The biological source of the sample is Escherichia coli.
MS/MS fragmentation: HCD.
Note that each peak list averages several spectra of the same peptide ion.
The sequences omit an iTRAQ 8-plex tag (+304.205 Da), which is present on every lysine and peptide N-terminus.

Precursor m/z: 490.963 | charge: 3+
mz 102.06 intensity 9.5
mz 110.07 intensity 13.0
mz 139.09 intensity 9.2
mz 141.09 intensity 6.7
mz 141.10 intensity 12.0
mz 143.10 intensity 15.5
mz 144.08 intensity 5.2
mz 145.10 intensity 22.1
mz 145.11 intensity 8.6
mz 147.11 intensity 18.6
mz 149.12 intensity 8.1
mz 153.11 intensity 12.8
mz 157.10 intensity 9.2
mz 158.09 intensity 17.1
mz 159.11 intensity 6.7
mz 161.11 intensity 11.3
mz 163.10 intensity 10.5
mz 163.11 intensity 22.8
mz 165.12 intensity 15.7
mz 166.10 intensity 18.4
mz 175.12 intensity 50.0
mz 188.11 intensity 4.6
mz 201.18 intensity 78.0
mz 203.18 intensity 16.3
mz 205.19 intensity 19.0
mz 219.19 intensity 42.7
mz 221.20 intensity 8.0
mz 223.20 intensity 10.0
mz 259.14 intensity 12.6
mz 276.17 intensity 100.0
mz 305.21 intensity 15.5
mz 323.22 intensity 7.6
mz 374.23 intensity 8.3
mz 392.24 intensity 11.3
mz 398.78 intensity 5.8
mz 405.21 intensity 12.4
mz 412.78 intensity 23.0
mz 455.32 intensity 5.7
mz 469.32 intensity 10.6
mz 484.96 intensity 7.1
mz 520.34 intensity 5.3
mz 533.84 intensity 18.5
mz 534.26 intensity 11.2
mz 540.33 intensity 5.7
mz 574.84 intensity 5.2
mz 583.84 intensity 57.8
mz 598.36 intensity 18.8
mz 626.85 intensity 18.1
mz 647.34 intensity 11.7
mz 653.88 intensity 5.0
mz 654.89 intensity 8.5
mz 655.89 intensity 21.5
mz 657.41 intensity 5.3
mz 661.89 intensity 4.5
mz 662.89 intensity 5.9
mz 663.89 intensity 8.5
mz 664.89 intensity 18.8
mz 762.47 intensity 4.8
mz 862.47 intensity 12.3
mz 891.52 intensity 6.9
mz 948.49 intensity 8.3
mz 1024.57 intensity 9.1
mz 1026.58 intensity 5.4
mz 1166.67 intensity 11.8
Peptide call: SKIEETR (high, 99%)
Modified residues: only the fixed ones; Elemental formula: C49[13C]14H111N17[15N]2O20; Calculated mass: 1469.8663 Da; Bonds covered: 6 of 6; Protein: Cytochrome bd-I ubiquinol oxidase subunit 2 (cydB, P0ABK2); Species: Escherichia coli
Peaks accounted for:
imm. E 102.06
y1-NH3 158.09
y1 175.12
y2-NH3 259.14
y2 276.17
tag ion 305.21
b1 392.24
y3 405.21
b2 2+ 412.78
b3 2+ 469.32
parent-H2O 3+ 484.96
b4 2+ 533.84
y4 534.26
y6 2+ 540.33
b5 2+ 598.36
y5 647.34